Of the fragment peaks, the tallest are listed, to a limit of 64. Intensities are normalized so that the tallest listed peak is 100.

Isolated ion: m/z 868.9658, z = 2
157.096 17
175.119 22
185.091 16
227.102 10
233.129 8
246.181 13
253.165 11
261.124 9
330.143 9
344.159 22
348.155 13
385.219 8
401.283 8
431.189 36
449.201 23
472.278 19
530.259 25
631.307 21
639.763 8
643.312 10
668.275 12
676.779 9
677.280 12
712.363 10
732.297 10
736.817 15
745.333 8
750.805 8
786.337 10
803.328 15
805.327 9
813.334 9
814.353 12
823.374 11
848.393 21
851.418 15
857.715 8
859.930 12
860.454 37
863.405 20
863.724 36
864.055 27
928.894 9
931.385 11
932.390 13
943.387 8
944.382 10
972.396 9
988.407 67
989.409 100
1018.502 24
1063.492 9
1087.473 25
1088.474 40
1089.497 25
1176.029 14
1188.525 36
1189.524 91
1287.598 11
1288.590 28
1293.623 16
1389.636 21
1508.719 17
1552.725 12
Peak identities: 175.119 y1; 401.283 y3; 385.219 b3; 643.312 b5; 253.165 b2-NH3; 860.454 precursor-NH3++
Ranking:
* LRDEEVHTGLGELLR (confidence 90%)
Mods: none; Chemical formula: C74H125N23O25; Share of listed intensity explained: 8%; Backbone bonds with an ion: 4 of 14; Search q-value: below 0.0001

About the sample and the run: Sample species: Cricetulus griseus. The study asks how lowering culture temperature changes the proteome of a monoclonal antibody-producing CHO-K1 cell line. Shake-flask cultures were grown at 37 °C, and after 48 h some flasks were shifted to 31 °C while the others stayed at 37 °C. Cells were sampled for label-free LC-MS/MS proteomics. Experimental condition: strain: CHO-K1 (monoclonal antibody producing); material: cells; medium: SFM-II; treatment: temperature shift to 31 °C. The peptides result from digestion with trypsin. Tandem mass spectra were obtained on Orbitrap Eclipse by means of HCD fragmentation.